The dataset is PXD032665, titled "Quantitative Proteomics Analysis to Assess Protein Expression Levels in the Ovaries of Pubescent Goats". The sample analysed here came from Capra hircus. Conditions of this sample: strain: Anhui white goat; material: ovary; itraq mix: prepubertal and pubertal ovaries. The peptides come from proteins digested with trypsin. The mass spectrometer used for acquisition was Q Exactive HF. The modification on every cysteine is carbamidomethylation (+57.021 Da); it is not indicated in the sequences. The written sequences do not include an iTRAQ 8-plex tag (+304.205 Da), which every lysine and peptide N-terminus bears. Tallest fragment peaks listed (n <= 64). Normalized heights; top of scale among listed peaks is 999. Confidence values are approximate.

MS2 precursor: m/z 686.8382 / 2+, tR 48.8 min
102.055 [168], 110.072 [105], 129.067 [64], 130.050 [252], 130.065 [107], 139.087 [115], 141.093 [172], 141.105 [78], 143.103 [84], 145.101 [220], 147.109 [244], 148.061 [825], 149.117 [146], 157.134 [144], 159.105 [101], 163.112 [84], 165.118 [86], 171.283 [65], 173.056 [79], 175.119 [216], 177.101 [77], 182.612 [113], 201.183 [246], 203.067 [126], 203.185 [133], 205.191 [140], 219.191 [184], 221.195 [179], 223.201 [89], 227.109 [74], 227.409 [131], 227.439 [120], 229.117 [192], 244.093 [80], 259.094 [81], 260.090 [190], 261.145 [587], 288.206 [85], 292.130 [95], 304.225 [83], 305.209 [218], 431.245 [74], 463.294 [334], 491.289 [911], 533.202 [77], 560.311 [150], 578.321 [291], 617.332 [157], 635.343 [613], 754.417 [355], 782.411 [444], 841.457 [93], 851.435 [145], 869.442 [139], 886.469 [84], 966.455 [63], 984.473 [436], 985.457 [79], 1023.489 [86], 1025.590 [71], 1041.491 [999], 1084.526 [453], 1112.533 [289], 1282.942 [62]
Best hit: WSGFSDGAIE, probability 0.99
PTMs: only the fixed ones; Molecular formula: C55[13C]7H89N14[15N]O20; Calculated monoisotopic mass: 1371.6613 Da; Mass error: +0.4 ppm; Share of listed intensity explained: 63%; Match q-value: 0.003; Neutral mass: 1371.662 Da; Specificity: one end was not made by the enzyme
Fragment annotation:
immonium E	102.055
GA internal	129.067
y(1)-H2O	130.050
y(1)	148.061
DG internal	173.056
SD internal	203.067
DGA internal	244.093
y(2)	261.145
SGF internal	292.130
a(1)	463.294
b(1)	491.289
b(2)-H2O	560.311
b(2)	578.321
b(3)-H2O	617.332
b(3)	635.343
a(4)	754.417
b(4)	782.411
b(5)-H2O	851.435
b(5)	869.442
b(6)-H2O	966.455
b(6)	984.473
b(7)-H2O	1023.489
b(7)	1041.491
a(8)	1084.526
b(8)	1112.533